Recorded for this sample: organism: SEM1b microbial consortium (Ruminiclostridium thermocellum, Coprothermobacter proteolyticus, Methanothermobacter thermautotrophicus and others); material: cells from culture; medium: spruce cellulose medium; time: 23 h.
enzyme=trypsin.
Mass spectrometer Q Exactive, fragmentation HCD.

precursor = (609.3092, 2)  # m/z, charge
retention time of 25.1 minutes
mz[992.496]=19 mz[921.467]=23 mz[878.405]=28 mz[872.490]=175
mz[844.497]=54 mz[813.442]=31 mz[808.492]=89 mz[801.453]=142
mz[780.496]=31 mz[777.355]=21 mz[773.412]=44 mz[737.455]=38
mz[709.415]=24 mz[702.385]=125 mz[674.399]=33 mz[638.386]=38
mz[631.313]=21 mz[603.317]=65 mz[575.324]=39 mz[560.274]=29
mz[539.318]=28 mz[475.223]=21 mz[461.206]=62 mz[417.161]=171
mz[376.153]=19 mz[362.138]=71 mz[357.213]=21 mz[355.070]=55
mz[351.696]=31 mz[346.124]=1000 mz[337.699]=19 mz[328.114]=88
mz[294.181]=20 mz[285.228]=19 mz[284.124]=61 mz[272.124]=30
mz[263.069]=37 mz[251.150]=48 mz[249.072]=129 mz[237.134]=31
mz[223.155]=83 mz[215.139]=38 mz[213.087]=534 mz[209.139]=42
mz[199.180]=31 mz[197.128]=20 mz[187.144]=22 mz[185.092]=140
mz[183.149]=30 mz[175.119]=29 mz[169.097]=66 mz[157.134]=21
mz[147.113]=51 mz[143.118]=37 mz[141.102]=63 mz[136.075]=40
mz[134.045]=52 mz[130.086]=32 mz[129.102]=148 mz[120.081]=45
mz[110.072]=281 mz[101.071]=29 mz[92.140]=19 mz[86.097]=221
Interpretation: KIDM[Oxidation]VVVAPDD (high)
PTMs: oxidation on M4 | Precursor error: +2.4 ppm | Intensity explained: 70% | Cleavages seen: 7 of 10 | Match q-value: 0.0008 | Protein match: Phosphoribosylamine--glycine ligase (purD, A3DEU8) | Residues: 62-72 | Observed mass: 1216.604 Da | Termini: one end was not made by the enzyme
Peak labels:
| m/z | ion |
|---|---|
| 86.097 | immonium L/I |
| 134.045 | y1 |
| 141.102 | int. AP-CO |
| 169.097 | int. AP |
| 185.092 | int. PD-CO |
| 213.087 | int. PD |
| 249.072 | y2 |
| 263.069 | int. DM[Oxidation] |
| 284.124 | int. APD |
| 328.114 | y3-H2O |
| 346.124 | y3 |
| 351.696 | b6^2 |
| 357.213 | b3 |
| 362.138 | int. DM[Oxidation]V |
| 376.153 | int. IDM[Oxidation] |
| 417.161 | y4 |
| 461.206 | int. DM[Oxidation]VV |
| 475.223 | int. IDM[Oxidation]V |
| 539.318 | b5-CH4SO |
| 575.324 | a5 |
| 603.317 | b5 |
| 638.386 | b6-CH4SO |
| 702.385 | b6 |
| 737.455 | b7-CH4SO |
| 801.453 | b7 |
| 808.492 | b8-CH4SO |
| 844.497 | a8 |
| 872.490 | b8 |